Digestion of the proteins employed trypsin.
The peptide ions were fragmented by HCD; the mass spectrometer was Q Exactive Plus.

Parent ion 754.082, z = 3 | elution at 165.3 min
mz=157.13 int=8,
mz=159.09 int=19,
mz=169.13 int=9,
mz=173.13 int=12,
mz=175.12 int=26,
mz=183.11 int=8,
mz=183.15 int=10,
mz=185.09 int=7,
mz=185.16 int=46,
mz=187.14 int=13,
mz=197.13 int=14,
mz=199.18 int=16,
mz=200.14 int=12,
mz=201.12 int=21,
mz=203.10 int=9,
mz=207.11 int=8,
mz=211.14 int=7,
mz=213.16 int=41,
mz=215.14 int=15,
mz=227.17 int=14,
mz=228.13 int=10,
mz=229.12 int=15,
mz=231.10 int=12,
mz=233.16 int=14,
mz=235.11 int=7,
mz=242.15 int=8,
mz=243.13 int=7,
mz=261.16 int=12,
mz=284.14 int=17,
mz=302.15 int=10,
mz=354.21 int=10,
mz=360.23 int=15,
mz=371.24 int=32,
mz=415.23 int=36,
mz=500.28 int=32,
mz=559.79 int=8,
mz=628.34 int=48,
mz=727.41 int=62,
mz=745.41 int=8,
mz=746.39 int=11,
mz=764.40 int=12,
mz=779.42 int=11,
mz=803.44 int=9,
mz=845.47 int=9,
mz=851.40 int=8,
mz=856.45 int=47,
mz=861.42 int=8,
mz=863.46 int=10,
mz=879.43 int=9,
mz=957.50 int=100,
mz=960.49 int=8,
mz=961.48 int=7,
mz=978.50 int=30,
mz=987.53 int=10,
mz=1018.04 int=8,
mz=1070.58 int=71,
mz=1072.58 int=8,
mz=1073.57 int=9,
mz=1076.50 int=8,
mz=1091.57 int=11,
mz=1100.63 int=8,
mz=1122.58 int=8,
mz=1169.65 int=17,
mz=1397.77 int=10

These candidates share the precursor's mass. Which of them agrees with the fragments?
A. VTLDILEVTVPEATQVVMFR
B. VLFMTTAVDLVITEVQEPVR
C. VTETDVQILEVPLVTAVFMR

Candidate B. b and y ions matched in the spectrum: 3 for A, 15 for B and 2 for C.

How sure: near certain
Fragment annotation:
mz,ion
175.12,y_1+
371.24,y_3+
500.28,y_4+
628.34,y_5+
727.41,y_6+
856.45,y_7+
957.50,y_8+
1070.58,y_9+
1169.65,y_10+
1397.77,y_12+
213.16,b_2+
360.23,b_3+
764.40,b_7+
978.50,b_9+
1091.57,b_10+
354.21,y_3-NH3+
746.39,b_7-H2O+
960.49,b_9-H2O+
1073.57,b_10-H2O+
185.16,a_2+
169.13,int(PV-CO)
185.09,int(TT-H2O)
187.14,int(IT-CO)
197.13,int(PV)
200.14,int(VQ-CO)
201.12,int(DL-CO)
203.10,int(TT)
215.14,int(IT)
228.13,int(VQ)
229.12,int(DL)
231.10,int(TE)
233.16,int(LF-CO)
261.16,int(LF)